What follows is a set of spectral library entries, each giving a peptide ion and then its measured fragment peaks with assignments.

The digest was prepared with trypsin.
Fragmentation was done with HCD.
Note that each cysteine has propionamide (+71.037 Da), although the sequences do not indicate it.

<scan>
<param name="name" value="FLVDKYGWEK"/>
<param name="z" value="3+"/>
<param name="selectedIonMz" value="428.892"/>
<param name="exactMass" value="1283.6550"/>
<masses>98.984 101.071 102.055 103.054 110.071 120.081 129.066 129.102 130.064 130.086 136.076 141.102 143.118 147.113 157.133 158.092 159.077 159.092 169.097 169.133 170.060 173.129 175.119 185.128 185.165 187.107 187.144 199.108 199.180 201.124 213.160 215.104 226.118 228.135 233.164 240.136 244.131 244.166 258.144 261.158 274.186 276.155 359.028 363.188 379.207 387.272 402.245 405.713 462.236 463.225 476.270 512.756 519.255 523.262 534.338 569.305 600.383 647.312 650.301 682.317 760.405 810.413 925.441 1024.508</masses>
<heights>3 3 2 3 2 100 2 32 3 8 7 2 3 13 3 2 1 5 3 2 2 2 9 3 12 3 2 2 2 3 2 2 5 2 29 2 4 2 3 5 3 4 3 2 2 3 1 3 3 4 2 4 8 1 5 2 2 2 2 13 2 6 12 2</heights>
<annotation>"" "" "E immonium" "" "" "F immonium" "" "y1-H2O" "" "y1-NH3" "Y immonium" "" "" "y1" "" "" "" "W immonium" "" "" "" "" "" "" "LV-CO internal" "VD-CO internal" "" "" "" "" "LV internal" "VD internal" "" "" "a2" "" "DK internal" "" "y2-H2O" "b2" "" "y2" "" "" "" "" "" "y6²⁺" "y3" "y7²⁺" "" "y8²⁺" "y4" "" "" "y9²⁺" "" "" "" "y5" "" "y6" "y7" "y8"</annotation>
</scan>
Estimated confidence: firm

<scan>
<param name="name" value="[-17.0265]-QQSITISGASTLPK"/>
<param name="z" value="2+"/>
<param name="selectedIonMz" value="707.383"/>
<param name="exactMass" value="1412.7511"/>
<masses>101.071 120.081 122.081 129.102 130.086 136.075 143.117 147.113 155.118 159.076 169.097 171.112 173.128 175.119 185.093 185.128 185.164 187.144 197.127 199.180 200.139 201.123 204.134 212.103 215.138 226.154 228.133 240.097 240.132 243.132 244.165 284.160 285.158 299.171 302.172 309.118 317.218 327.130 357.249 386.167 391.198 394.208 412.217 422.203 440.211 465.289 481.240 499.249 517.260 523.250 541.260 636.335 664.351 673.390 685.353 689.419 695.371 760.418 873.503 918.495 938.434 952.588 974.552 1002.422</masses>
<heights>11 64 16 60 18 55 12 33 10 12 12 12 34 30 13 10 13 18 11 9 13 15 16 12 19 12 12 43 9 13 77 47 9 17 15 30 11 59 13 9 13 35 40 23 19 9 15 16 10 82 41 21 12 32 14 12 10 100 42 12 13 15 68 12</heights>
<annotation>"Q immonium" "" "" "y1-H2O" "y1-NH3" "" "" "y1" "" "AS internal" "" "" "SI-CO internal" "" "" "" "" "IT-CO internal" "IT-H2O internal" "" "" "SI internal" "" "a2" "IT internal" "y2-H2O" "" "b2" "" "" "y2" "SIT-H2O internal" "" "" "SIT internal" "b3-H2O" "" "b3" "y3" "" "" "" "a4" "b4-H2O" "b4" "" "" "" "" "b5-H2O" "b5" "b6-H2O" "" "y7" "" "" "" "y8" "y9" "" "" "" "y10" ""</annotation>
</scan>
Estimated confidence: firm

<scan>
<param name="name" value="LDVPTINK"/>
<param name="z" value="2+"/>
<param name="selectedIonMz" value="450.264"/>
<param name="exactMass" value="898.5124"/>
<masses>70.066 72.081 74.061 84.045 84.081 86.097 87.056 88.040 100.112 101.071 102.055 104.071 110.072 115.087 120.081 122.081 126.055 129.066 129.102 130.086 136.075 143.082 143.118 144.081 147.113 157.133 158.092 159.076 159.092 169.134 171.077 171.112 173.128 175.119 181.096 183.112 185.129 185.165 187.144 189.087 197.129 199.108 199.180 201.123 217.081 226.119 227.175 229.118 240.099 244.130 244.166 246.181 261.155 286.672 294.181 369.187 374.238 426.233 427.220 475.289 503.285 572.340 671.405 673.399</masses>
<heights>28 55 5 9 15 100 2 2 7 5 5 2 3 4 13 3 2 3 19 5 8 2 4 3 9 5 2 2 4 2 3 3 2 10 3 5 3 5 2 5 5 3 5 10 4 2 2 19 2 2 2 2 8 3 2 2 5 2 2 2 2 13 2 2</heights>
<annotation>"P immonium" "V immonium" "T immonium" "" "K-NH3 immonium" "L/I immonium" "N immonium" "D immonium" "" "" "" "" "" "" "" "" "" "" "y1-H2O" "y1-NH3" "" "" "" "" "y1" "" "" "" "" "VP-CO internal" "" "PT-CO internal" "" "" "PT-H2O internal" "" "" "" "" "" "VP internal" "PT internal" "" "a2" "" "" "" "b2" "" "y2-NH3" "" "" "y2" "y5²⁺" "" "" "y3" "PTIN internal" "" "y4" "" "y5" "y6" ""</annotation>
</scan>
Estimated confidence: firm

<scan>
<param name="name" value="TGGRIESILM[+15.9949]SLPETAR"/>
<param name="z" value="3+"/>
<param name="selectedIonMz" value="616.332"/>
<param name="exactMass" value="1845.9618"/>
<masses>129.102 130.086 136.076 143.118 147.113 155.081 158.093 159.076 171.112 171.149 173.129 175.119 180.102 183.149 185.165 187.072 187.144 199.144 199.180 201.123 211.144 214.633 217.063 227.102 235.075 242.151 249.159 261.126 283.143 287.154 330.143 347.203 348.159 393.726 455.261 472.288 476.249 543.325 544.339 556.272 573.298 586.228 614.327 654.367 671.384 683.347 686.383 701.353 773.411 784.464 786.452 796.431 808.374 814.440 856.451 879.401 897.557 899.531 920.447 927.525 931.532 950.433 1103.605 1143.582</masses>
<heights>18 6 25 12 9 5 4 4 5 13 6 21 7 6 6 5 4 6 8 8 4 5 7 4 4 6 7 7 4 8 6 8 5 5 5 25 5 27 7 4 100 5 6 8 32 7 6 11 24 19 13 5 6 34 11 5 9 5 8 25 5 7 5 7</heights>
<annotation>"" "" "" "" "" "" "y1-NH3" "b2" "" "" "SI-CO internal" "y1" "" "LP-CO internal" "" "" "" "" "" "SI internal" "LP internal" "" "M[+15.9949]S-H2O internal" "PE internal" "M[+15.9949]S internal" "" "" "LM[+15.9949] internal" "" "y5²⁺" "" "y3" "LM[+15.9949]S internal" "" "b9-H2O²⁺" "" "y4" "" "" "y5-NH3" "y5" "" "b6" "" "" "b7-H2O" "y6" "b7" "y7" "" "a8" "b8-H2O" "" "b8" "y8-CH4SO" "" "" "a9" "y8" "b9" "" "" "" "b11-H2O"</annotation>
</scan>
Estimated confidence: good

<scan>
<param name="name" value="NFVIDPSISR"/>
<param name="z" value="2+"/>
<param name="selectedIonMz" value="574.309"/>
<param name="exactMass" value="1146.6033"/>
<masses>84.045 84.081 86.097 87.056 88.040 101.071 102.055 115.087 120.081 122.081 129.102 130.065 130.086 136.075 143.082 143.118 147.112 159.077 159.091 171.113 173.128 175.071 175.087 175.118 183.114 185.056 185.165 197.128 199.181 201.123 203.067 214.756 215.140 217.098 219.149 227.176 234.123 260.195 262.119 262.150 278.113 300.082 302.150 316.153 318.094 343.177 344.160 361.186 541.311 542.298 559.219 559.319 587.372 588.380 674.343 679.347 700.391 718.406 757.418 787.431 886.497 946.539 1033.560 1043.545</masses>
<heights>5 16 59 3 9 4 3 3 35 5 16 9 5 17 3 4 8 3 3 2 12 4 8 10 2 5 5 3 5 9 4 7 3 10 4 4 61 8 31 3 3 4 6 3 6 4 4 28 3 2 3 100 3 3 13 3 4 2 4 27 20 3 6 3</heights>
<annotation>"" "" "L/I immonium" "a1" "D immonium" "" "" "" "F immonium" "" "" "" "" "" "" "" "" "" "" "" "SI-CO internal" "" "" "y1" "SI-H2O internal" "" "" "" "" "SI internal" "" "" "" "" "" "" "a2" "" "b2" "y2" "" "" "" "" "" "b3-H2O" "b3-NH3" "b3" "y5-H2O" "y5-NH3" "" "y5" "" "" "y6" "" "" "" "" "y7" "y8" "" "y9" ""</annotation>
</scan>
Estimated confidence: firm